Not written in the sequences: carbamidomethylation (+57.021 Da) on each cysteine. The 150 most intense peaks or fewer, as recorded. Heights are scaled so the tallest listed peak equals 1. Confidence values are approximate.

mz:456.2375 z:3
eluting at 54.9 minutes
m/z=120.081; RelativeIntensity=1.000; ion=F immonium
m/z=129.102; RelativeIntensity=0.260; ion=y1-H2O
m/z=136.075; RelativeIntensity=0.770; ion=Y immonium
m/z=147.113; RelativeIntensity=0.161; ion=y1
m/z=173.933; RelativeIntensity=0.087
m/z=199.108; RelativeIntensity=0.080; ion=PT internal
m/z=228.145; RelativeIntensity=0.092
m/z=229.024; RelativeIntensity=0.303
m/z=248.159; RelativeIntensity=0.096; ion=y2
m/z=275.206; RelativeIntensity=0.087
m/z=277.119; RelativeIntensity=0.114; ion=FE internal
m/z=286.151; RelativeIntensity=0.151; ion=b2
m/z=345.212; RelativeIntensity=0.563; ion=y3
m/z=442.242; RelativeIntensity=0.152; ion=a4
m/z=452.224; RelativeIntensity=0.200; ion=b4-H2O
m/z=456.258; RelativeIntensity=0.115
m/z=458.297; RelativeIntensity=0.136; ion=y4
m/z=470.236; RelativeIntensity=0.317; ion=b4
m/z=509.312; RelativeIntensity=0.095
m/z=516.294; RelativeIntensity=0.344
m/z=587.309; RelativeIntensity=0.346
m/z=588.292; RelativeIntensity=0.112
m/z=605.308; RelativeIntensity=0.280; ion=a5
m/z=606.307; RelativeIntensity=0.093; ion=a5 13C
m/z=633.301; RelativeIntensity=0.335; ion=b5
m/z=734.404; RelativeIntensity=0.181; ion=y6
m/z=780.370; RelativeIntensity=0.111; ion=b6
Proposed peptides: {"REPSYFEIPTK": "confident, 99%"}
PTMs: none
Molecular formula: C63H95N15O19
Mass error: -1.6 ppm
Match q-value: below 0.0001
Order taken from the database: R1-E2, P3-S4

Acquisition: In terms of species, the sample is from Homo sapiens. Sample details: material: frontal cortex; clinical group: Alzheimer's disease. Enzyme used for proteolysis: trypsin. How were the spectra acquired? On Orbitrap Eclipse, using HCD.